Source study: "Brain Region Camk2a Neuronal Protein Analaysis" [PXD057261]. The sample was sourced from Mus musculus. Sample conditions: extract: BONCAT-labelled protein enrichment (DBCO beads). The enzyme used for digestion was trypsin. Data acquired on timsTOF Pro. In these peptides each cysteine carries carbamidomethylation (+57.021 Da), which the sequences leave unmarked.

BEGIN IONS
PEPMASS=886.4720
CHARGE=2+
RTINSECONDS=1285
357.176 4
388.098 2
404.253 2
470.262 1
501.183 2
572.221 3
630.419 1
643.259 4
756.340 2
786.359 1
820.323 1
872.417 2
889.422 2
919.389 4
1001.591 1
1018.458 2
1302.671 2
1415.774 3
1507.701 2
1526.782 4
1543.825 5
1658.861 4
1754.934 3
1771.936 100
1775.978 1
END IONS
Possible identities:
- LDQIGEDELELLKEK: 99%
Modifications: none
Formula: C77H130N18O29
Mass error: +2.4 ppm
Explained intensity: 80%
Bond coverage: 7 of 14
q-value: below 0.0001
Measured neutral mass: 1770.929 Da
Matched peaks:
404.253 → y3
630.419 → y5
1001.591 → y8
1302.671 → y11
1415.774 → y12
1543.825 → y13
1658.861 → y14
357.176 → b3
470.262 → b4
1526.782 → y13-NH3
1771.936 → p